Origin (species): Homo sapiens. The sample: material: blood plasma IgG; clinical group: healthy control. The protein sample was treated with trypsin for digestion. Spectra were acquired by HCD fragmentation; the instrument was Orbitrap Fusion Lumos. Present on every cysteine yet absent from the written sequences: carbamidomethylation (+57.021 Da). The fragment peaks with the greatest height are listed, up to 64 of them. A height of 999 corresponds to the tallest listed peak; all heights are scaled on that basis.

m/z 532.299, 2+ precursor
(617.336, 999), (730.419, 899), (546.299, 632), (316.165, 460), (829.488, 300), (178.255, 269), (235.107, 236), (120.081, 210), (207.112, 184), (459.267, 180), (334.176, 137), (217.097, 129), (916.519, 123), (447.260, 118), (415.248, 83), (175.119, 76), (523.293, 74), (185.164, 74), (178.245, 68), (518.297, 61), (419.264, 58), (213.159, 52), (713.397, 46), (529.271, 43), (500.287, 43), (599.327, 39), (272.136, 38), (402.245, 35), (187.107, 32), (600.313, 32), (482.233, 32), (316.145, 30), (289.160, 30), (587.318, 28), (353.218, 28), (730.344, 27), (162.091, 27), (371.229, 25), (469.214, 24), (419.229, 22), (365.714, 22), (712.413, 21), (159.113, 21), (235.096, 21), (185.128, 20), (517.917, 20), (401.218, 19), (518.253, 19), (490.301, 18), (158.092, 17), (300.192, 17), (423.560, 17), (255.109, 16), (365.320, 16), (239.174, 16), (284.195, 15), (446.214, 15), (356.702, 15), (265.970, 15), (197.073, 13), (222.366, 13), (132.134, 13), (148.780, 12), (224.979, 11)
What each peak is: nothing assigned
Candidate: unknown
Neutral mass: 1062.583 Da